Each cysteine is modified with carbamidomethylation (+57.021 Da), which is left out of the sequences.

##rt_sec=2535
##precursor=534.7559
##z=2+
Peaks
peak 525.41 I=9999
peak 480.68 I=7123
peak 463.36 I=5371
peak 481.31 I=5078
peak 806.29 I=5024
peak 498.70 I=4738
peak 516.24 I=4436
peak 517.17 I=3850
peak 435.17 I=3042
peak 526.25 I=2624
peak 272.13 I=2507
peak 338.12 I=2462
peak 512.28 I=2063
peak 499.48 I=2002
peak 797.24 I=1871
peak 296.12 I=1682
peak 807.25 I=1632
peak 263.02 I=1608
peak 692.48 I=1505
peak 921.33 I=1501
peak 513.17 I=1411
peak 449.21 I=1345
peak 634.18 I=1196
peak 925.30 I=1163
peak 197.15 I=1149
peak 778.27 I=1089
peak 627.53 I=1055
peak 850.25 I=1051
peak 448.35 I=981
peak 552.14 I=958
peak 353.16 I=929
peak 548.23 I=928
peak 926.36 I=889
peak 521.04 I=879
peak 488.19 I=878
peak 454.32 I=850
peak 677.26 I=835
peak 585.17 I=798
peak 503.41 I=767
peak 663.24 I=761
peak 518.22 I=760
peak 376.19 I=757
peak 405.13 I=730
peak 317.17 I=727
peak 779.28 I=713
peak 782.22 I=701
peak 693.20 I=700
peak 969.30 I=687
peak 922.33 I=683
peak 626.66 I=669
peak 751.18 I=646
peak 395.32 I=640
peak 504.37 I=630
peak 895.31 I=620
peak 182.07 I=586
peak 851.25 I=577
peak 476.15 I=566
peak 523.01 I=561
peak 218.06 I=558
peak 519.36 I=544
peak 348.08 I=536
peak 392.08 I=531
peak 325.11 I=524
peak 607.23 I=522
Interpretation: VM[Dioxidation]EELYPR
Assignment confidence: 90%
Lower-ranked matches: none
Formula: C46H73N11O16S
Calculated mass: 1067.4957 Da
Error: +1.4 ppm
Matched intensity: 29%
Protein's organism: Escherichia coli
Order not fixed by the main ion series: P7-R8
Labelled peaks: 525.41 p-H2O^2, 806.29 y6, 435.17 y3, 272.13 y2, 797.24 b6, 807.25 y6 iso1, 263.02 b2, 634.18 b5, 548.23 y4, 521.04 b4, 677.26 y5, 969.30 y7, 392.08 b3

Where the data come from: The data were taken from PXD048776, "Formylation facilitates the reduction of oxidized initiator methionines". Organism of origin: Escherichia coli. Conditions of this sample: method: C18 nanoLC, Orbitrap Fusion Lumos, positive mode, DDA CID. Protease for the digest: trypsin. Dissociation method: CID. Fragment m/z values are accurate only to about 0.5.